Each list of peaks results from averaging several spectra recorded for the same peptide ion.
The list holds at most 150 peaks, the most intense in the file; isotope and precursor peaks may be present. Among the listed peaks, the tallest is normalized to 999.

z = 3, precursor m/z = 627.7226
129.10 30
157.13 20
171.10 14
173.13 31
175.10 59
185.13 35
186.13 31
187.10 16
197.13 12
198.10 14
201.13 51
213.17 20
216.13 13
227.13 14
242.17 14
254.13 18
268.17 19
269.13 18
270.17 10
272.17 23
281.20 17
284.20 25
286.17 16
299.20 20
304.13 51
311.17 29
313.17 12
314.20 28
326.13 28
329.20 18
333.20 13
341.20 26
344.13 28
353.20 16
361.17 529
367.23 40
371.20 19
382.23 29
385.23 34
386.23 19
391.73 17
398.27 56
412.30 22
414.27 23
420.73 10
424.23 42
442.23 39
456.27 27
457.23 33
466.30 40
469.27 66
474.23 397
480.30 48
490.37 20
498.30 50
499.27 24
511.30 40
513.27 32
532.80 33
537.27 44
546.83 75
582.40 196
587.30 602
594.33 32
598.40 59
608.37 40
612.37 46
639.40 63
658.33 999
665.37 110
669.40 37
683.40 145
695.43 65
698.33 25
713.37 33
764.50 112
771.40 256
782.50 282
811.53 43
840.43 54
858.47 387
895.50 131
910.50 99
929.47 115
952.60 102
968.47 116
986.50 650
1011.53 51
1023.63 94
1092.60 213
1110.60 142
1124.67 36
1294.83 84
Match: GKLVALTVLGASLALLGER
Posterior probability: 99%
Other contenders: none found
Order taken from the database: G1-L3
Ions assigned: 157.13 = y1-H2O; 175.10 = y1; 299.20 = b3; 304.13 = y2; 344.13 = y3-NH3; 361.17 = y3; 398.27 = b4; 457.23 = y4-NH3; 469.27 = b5; 474.23 = y4; 546.83 = b12-H2O^2; 582.40 = b6; 587.30 = y5; 612.37 = b13^2; 658.33 = y6; 665.37 = b7-H2O; 683.40 = b7; 695.43 = b15-H2O^2; 764.50 = b8-H2O; 771.40 = y7; 782.50 = b8; 840.43 = y8-H2O; 858.47 = y8; 895.50 = b9; 929.47 = y9; 952.60 = b10; 968.47 = y10-H2O; 986.50 = y10; 1023.63 = b11; 1092.60 = b12-H2O; 1110.60 = b12; 1294.83 = b14

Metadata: The sample comes from Rattus norvegicus. Fragmentation by CID. MS2 resolution: low (0.5 m/z tolerance).